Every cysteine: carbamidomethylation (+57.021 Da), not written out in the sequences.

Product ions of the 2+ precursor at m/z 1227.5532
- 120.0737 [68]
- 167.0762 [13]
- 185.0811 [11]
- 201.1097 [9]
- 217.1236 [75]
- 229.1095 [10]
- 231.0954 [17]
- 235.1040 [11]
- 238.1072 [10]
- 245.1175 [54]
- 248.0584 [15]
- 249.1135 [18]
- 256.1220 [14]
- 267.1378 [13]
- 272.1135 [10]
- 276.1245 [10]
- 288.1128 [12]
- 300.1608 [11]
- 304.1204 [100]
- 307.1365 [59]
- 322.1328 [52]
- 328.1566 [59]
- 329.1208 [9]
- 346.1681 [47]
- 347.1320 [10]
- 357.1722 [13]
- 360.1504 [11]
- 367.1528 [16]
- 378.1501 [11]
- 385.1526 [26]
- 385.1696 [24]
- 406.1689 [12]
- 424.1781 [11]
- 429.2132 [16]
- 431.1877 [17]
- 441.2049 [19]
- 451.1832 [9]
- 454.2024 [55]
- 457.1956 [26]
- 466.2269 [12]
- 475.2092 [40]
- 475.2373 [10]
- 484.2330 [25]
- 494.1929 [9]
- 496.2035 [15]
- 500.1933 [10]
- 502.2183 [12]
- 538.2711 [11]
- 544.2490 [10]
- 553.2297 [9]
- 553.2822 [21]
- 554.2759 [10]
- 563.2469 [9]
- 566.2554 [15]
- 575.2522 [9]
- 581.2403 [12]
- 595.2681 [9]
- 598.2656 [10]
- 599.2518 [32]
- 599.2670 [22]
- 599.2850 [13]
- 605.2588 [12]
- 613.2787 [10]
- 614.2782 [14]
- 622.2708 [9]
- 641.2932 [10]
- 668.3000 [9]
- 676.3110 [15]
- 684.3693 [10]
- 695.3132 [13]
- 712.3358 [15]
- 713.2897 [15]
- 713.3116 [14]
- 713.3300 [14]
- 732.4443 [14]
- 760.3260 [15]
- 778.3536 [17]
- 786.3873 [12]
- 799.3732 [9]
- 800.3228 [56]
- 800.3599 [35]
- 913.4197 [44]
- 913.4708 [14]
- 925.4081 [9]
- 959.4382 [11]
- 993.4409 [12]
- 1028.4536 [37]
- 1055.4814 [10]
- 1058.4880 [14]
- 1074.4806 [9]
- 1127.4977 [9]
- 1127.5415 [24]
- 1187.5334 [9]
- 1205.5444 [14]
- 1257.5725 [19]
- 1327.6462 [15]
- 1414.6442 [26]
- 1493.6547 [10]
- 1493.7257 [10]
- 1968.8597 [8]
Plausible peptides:
#1 SSFFPFTEPSAEVDISCVFCK 90%
Mods: only the fixed ones | Calculated monoisotopic mass: 2453.0919 Da | Error: -0.0 ppm | Matched intensity: 14% | Bond coverage: 10 of 20 | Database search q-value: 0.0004 | Residues whose order the peaks leave open: S1-F4, T7-P9, A11-E12, I15-S16, V18-K21
Fragment ions:
y(4): 553.28
b(5): 566.26
b(6)-H2O: 695.31
y(5): 713.31
b(6): 713.33
y(7): 913.42
b(8)-H2O: 925.41
y(17)²⁺: 993.44
y(8): 1028.45
y(18)-NH3²⁺: 1058.49
b(10): 1127.50
y(9): 1127.54
y(12): 1414.64
y(13)-H2O: 1493.65
y(17)-NH3: 1968.86

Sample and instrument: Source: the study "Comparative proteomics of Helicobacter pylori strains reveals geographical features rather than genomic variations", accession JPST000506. The sample: organism: Helicobacter pylori. The proteins underwent trypsin digestion.